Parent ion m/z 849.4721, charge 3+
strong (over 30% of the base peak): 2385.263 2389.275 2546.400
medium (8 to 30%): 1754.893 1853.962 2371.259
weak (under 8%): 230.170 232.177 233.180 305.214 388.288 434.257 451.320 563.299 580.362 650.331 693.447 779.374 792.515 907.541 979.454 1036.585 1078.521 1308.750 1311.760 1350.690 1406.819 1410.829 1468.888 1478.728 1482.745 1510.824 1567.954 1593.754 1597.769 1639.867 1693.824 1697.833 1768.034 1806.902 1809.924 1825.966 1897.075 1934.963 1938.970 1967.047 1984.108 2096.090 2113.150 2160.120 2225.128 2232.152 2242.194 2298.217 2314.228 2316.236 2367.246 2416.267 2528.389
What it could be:
1. [TMTpro]-EESEAEVK[TMTpro]EDVIEK[TMTpro] [near certain, 99%]
Elemental formula: C92[13C]21H187N19[15N]6O39
Monoisotopic mass: 2545.3945 Da
Backbone bonds with an ion: 12 of 13
Peak labels:
y1	451.320
y2	580.362
y3	693.447
y4	792.515
y5	907.541
y6	1036.585
y7	1468.888
y8	1567.954
y10	1768.034
y11	1897.075
y12	1984.108
y13	2113.150
b1	434.257
b2	563.299
b3	650.331
b4	779.374
b6	979.454
b7	1078.521
b8	1510.824
b9	1639.867
b10	1754.893
b11	1853.962
b12	1967.047
b13	2096.090
a11	1825.966
prec	2546.400
tag ion	305.214

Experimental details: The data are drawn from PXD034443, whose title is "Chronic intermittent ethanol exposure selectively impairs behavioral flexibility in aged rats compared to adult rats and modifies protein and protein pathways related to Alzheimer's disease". This one is from Rattus norvegicus. Experimental condition: material: hippocampus; time: aged (70 weeks old at start); tmt mix: ethanol gavage and water gavage rats; fraction: 9. The sample was digested using trypsin. The spectra were recorded on Q Exactive HF.